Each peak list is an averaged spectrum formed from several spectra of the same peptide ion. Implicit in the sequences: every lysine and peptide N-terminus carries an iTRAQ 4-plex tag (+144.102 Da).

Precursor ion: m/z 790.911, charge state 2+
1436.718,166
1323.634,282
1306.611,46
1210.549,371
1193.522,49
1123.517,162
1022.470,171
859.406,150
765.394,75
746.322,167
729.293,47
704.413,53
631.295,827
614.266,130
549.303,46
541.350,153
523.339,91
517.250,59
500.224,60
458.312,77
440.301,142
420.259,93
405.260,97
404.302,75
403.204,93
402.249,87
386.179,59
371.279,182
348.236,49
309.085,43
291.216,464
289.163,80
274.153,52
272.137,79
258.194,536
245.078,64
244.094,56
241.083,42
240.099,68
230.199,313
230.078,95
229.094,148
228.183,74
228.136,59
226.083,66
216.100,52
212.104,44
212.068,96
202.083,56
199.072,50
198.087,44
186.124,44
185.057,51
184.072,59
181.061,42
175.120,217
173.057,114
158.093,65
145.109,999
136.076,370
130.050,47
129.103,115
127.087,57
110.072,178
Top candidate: IISTYIDNNNNR - 99%
Modified residues: only the fixed ones | Matched intensity: 69% | Residues whose order the peaks leave open: none
Assignments:
m/z 136.076: Imm-Y
m/z 145.109: whole tag
m/z 158.093: y1-NH3
m/z 175.120: y1
m/z 202.083: int(DN-CO)
m/z 229.094: int(NN)
m/z 230.078: int(DN)
m/z 230.199: a1
m/z 258.194: b1
m/z 272.137: y2-NH3
m/z 289.163: y2
m/z 371.279: b2
m/z 386.179: y3-NH3
m/z 403.204: y3
m/z 440.301: b3-H2O
m/z 458.312: b3
m/z 500.224: y4-NH3
m/z 517.250: y4
m/z 541.350: b4-H2O
m/z 614.266: y5-NH3
m/z 631.295: y5
m/z 704.413: b5-H2O
m/z 729.293: y6-NH3
m/z 746.322: y6
m/z 859.406: y7
m/z 1022.470: y8
m/z 1123.517: y9
m/z 1193.522: y10-NH3
m/z 1210.549: y10
m/z 1306.611: y11-NH3
m/z 1323.634: y11

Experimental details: The sample was prepared from Plasmodium falciparum. Fragmentation: HCD.